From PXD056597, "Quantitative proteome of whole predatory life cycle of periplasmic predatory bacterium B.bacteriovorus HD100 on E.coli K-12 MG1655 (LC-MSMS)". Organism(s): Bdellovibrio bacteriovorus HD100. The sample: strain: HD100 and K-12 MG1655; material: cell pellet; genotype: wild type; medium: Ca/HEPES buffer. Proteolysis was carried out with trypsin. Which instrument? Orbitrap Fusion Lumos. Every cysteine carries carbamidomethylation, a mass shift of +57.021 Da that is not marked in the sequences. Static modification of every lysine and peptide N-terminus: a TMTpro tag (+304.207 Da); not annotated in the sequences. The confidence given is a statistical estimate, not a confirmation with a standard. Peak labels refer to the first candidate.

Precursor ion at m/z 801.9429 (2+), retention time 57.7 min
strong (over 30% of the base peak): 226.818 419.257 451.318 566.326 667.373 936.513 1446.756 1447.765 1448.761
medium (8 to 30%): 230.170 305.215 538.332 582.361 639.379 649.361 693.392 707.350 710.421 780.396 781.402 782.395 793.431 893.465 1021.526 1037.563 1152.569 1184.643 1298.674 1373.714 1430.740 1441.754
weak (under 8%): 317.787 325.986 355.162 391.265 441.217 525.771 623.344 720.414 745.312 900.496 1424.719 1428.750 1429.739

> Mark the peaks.
y1 +K 451.318
y2 +M 582.361
y3 +Q 710.421
y5 +PE 936.513
y6 +T 1037.563
b1 +N 419.257
b2 +F 566.326
b3 +T 667.373
b5 +PE 893.465
b6 +Q 1021.526
b7 +M 1152.569
y3-NH3 693.392
b3-H2O 649.361
a1 391.265
a2 538.332
a3 639.379
prec-NH3²⁺ 793.431
int PEQ 355.162
tag ion 305.215

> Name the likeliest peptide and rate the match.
{"NFTPEQMK": "confident, 99%"}

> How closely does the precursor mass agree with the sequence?
We calculate m/z 801.9439, so the error is -1.3 ppm.

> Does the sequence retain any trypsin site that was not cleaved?
Count: 0.

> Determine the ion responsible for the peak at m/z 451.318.
The ion observed at m/z 451.318 is y1. It represents the last residue (K), charge 1+.